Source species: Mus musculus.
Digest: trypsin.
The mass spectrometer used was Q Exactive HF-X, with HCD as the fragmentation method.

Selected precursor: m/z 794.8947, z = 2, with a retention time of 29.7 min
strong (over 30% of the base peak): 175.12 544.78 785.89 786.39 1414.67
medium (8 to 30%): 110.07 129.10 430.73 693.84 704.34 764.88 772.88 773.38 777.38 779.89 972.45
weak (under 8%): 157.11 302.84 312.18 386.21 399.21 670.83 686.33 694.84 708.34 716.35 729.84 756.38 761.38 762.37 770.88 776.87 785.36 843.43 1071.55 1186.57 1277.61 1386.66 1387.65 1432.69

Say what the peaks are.
110.07 imm. H; 157.11 y1-18; 175.12 y1; 312.18 y2; 386.21 b4; 399.21 y3; 430.73 y7^2; 544.78 y9^2; 686.33 y6-18; 694.84 y12^2; 704.34 y6; 729.84 y13-17^2; 785.89 precursor-18^2; 786.39 precursor-17^2; 843.43 y7-17; 972.45 y8-17; 1186.57 y10-17; 1277.61 b12; 1414.67 b13

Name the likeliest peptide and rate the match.
LSGQDVERGTFSHR
How sure: 0.99
Other contenders: -

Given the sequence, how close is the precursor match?
The calculated m/z equals 794.8950; accordingly, the error equals -0.3 ppm.

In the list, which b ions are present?
b4, b12 and b13.